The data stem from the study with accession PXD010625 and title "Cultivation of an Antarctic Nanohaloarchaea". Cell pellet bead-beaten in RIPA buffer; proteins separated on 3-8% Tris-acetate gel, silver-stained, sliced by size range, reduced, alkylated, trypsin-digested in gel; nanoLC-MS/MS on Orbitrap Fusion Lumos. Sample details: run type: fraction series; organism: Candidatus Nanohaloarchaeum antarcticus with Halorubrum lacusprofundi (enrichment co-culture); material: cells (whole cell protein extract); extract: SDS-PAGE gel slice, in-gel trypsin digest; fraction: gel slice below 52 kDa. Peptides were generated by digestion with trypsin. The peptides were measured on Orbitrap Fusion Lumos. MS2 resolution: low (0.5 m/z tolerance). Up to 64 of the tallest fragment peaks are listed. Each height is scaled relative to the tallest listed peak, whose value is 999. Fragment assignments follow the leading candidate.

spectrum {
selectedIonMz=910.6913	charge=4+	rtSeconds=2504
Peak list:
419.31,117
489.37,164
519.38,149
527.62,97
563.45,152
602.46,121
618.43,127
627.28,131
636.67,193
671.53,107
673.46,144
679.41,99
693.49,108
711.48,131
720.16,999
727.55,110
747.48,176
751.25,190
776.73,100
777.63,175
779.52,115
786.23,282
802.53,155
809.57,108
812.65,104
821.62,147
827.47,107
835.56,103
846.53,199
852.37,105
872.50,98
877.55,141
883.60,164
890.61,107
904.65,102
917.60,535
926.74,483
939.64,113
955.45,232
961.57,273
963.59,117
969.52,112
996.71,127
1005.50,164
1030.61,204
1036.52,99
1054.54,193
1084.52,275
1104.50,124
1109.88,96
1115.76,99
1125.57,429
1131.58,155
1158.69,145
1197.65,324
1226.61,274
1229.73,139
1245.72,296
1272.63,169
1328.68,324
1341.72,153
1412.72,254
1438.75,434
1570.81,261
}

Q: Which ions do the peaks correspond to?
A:
y4	489.37
y5 +L	602.46
y6 +A	673.46
y7 +E	802.53
y8 +D	917.60
y9 +I	1030.61
y10 +T	1131.58
y11 +N	1245.72
y14 +PDI	1570.81
y15 2+ +A	821.62
b4	419.31
b6 +HA	627.28
b8 +AE	827.47
b9 +Q	955.45
b10 +V	1054.54
b11 +A	1125.57
b11 2+	563.45
b12 +F	1272.63
b13 2+ +L	693.49
b24 2+	1197.65
b10-H2O	1036.52
b19-H2O 2+	926.74

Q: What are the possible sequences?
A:
* ESDSHAAEQVAFLDAVAAGEAPDINTIDEALSVQR, probability 0.99